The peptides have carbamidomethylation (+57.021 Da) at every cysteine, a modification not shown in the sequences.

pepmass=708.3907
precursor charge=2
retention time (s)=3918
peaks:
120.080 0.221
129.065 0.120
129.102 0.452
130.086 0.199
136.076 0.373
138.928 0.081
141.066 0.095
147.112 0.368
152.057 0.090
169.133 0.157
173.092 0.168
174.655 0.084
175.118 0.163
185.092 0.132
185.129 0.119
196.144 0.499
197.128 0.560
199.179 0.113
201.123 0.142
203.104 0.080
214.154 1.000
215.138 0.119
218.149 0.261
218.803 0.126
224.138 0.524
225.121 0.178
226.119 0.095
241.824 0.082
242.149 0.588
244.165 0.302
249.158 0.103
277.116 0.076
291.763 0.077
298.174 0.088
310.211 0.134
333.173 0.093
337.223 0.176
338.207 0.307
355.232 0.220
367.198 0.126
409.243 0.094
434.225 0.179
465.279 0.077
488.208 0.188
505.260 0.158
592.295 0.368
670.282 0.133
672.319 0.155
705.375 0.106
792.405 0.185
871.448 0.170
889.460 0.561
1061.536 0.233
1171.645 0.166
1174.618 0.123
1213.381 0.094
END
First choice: QLIATPSISATDAK
Assignment confidence: 99%
Not ruled out: n/a
PTMs: none
Elemental formula: C61H106N16O22
Precursor error: +0.1 ppm
Intensity explained: 61%
Species: Proteus mirabilis
Residues the ladder does not order: Q1-L2, A4-T5
Ion assignments:
- 129.102: y1-H2O
- 130.086: y1-NH3
- 147.112: y1
- 173.092: internal AT
- 185.092: internal PS
- 185.129: internal IA
- 201.123: y2-NH3
- 214.154: a2
- 218.149: y2
- 224.138: b2-H2O
- 225.121: b2-NH3
- 242.149: b2
- 298.174: internal PSI
- 333.173: y3
- 337.223: b3-H2O
- 338.207: b3-NH3
- 355.232: b3
- 409.243: b4-NH3
- 434.225: y4
- 505.260: y5
- 592.295: y6
- 705.375: y7
- 792.405: y8
- 871.448: y9-H2O
- 889.460: y9
- 1061.536: y11
- 1174.618: y12

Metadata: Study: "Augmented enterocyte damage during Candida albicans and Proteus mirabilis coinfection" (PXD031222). The study covers Candida albicans and Proteus mirabilis HI4320. Enzyme used for proteolysis: trypsin. Which instrument? Q Exactive HF.